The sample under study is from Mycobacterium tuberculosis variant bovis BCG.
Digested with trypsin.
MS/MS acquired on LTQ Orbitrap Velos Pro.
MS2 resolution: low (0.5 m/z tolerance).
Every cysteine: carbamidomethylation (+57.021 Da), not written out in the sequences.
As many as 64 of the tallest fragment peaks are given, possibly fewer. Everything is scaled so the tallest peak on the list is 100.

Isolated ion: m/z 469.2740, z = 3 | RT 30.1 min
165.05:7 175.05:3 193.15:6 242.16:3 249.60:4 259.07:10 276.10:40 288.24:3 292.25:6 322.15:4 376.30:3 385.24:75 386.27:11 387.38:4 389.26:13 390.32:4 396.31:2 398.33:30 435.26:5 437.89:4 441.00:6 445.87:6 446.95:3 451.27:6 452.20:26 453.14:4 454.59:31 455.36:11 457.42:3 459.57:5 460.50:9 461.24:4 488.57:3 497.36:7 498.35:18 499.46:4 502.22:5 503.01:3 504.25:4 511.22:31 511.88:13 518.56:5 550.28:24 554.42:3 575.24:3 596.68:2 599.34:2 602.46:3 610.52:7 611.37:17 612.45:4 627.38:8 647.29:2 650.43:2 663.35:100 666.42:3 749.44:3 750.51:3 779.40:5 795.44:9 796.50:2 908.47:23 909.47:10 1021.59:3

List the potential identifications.
1. GTIIIEAPPELPR (0.95)

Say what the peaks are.
ion	m/z
y1	175.05
y3 or b4	385.24
b8-H2O(2+)	389.26
b8(2+)	398.33
y8(2+)	454.59
b5	498.35
b5 M+1	499.46
y9(2+) or b10(2+)	511.22
y5	611.37
y5 M+1	612.45
b6	627.38
y7	779.40
b8	795.44
b8 M+1	796.50
y8	908.47
y8 M+1	909.47

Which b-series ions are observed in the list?
b5, b6 and b8.